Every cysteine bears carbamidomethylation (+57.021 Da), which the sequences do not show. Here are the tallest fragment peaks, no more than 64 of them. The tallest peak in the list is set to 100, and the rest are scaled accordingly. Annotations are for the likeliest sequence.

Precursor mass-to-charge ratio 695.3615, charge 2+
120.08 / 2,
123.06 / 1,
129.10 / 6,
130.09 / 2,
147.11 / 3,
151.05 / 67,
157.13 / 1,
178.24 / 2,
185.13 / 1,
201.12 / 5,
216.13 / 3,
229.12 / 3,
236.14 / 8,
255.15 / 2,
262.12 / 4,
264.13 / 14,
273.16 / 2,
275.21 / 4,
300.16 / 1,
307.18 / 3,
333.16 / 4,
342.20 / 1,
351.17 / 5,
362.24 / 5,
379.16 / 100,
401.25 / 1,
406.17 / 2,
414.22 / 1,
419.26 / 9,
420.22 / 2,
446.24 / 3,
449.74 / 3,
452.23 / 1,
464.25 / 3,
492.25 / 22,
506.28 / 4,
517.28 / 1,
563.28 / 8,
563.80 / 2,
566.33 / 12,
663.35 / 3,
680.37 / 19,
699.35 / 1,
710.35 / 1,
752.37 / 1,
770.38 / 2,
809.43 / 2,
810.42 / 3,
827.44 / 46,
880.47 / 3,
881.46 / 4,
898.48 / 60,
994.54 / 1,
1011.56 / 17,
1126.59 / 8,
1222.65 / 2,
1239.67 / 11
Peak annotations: no assignments
Plausible peptides: unidentified
Observed mass: 1388.708 Da

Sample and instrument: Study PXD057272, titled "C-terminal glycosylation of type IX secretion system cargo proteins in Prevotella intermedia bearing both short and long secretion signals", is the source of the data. Sample origin: Prevotella intermedia ATCC 25611 = DSM 20706. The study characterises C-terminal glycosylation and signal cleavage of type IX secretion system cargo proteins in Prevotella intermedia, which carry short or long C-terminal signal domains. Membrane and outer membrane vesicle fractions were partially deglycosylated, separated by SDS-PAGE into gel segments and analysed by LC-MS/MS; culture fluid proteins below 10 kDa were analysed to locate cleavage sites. Conditions of this sample: strain: ATCC 25611; medium: brain-heart infusion and tryptic soy broth with hemin, vitamin K and cysteine; time: 24 h growth. Protease for the digest: trypsin. Instrument = Orbitrap Fusion Lumos.